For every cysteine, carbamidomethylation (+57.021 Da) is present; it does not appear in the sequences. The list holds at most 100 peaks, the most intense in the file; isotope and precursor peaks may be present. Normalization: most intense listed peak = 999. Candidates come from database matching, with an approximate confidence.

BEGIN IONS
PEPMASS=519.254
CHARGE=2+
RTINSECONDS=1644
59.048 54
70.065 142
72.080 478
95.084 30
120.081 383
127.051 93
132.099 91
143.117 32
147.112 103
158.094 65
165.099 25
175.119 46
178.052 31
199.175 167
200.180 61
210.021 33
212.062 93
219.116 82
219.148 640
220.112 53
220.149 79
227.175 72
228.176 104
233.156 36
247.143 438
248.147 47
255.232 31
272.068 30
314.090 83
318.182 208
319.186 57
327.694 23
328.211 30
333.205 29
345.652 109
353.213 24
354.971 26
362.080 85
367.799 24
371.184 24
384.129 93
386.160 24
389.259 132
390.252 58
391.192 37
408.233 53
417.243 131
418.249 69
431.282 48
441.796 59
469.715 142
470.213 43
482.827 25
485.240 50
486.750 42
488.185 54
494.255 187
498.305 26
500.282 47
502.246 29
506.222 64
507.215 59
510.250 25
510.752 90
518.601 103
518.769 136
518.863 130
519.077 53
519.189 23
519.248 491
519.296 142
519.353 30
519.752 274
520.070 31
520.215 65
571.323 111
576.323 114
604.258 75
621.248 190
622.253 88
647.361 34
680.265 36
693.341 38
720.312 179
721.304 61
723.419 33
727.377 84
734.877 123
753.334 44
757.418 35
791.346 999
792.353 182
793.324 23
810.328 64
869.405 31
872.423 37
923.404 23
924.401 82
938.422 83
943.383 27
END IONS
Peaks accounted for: 175.119: y1 +R, 391.192: y3 +SE, 506.222: y4 +D, 621.248: y5 +D, 720.312: y6 +V, 791.346: y7 +A, 938.422: y8 +F, 469.715: y8(2+), 247.143: b2 +VF, 318.182: b3 +A, 417.243: b4 +V, 158.094: y1-NH3, 219.148: a2, 510.250: parent-H2O(2+), 519.248: parent(2+), 72.080: imm(V), 120.081: imm(F), 220.149: a2 M+1, 248.147: b2 M+1, 319.186: b3 M+1, 418.249: b4 M+1, 470.213: y8(2+) M+1, 519.752: parent(2+) M+1, 622.253: y5 M+1, 792.353: y7 M+1
Top hit: VFAVDDSER, probability 0.90
Modified residues: none
Elemental formula: C44H68N12O17
Calculated monoisotopic mass: 1036.4825 Da
Intensity explained: 54%
Bonds covered: 7 of 8
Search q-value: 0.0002

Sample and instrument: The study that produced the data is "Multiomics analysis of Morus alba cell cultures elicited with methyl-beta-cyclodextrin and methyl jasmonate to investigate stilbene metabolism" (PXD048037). The sample under study is from Morus alba. Sample details: material: suspension culture cells; extract: total protein, phenol extraction, tryptic digest. The peptides come from proteins digested with trypsin. The spectra come from 6550 iFunnel Q-TOF LC/MS, and fragmentation was by CID.